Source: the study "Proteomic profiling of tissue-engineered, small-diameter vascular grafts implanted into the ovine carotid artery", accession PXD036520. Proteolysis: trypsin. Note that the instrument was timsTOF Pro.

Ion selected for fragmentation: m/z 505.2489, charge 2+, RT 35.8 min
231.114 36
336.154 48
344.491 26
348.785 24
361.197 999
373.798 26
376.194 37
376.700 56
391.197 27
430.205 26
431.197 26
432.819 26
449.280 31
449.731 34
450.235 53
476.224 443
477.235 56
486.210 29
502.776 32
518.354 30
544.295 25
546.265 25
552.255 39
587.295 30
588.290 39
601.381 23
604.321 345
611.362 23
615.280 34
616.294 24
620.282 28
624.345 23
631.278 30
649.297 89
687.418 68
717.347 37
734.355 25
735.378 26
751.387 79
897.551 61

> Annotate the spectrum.
361.197,y2 +WR
476.224,y3 +D
604.321,y4 +K
751.387,y5 +F
376.194,y5^2
449.731,y6^2 +F
649.297,b5
587.295,y4-NH3
734.355,y5-NH3
231.114,a2
391.197,internal-FKD
430.205,internal-KDW

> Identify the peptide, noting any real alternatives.
[Gln->pyro-Glu]-QFFKDWR (prob. 99%)

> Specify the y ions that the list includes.
y2, y3, y4, y5 and y6.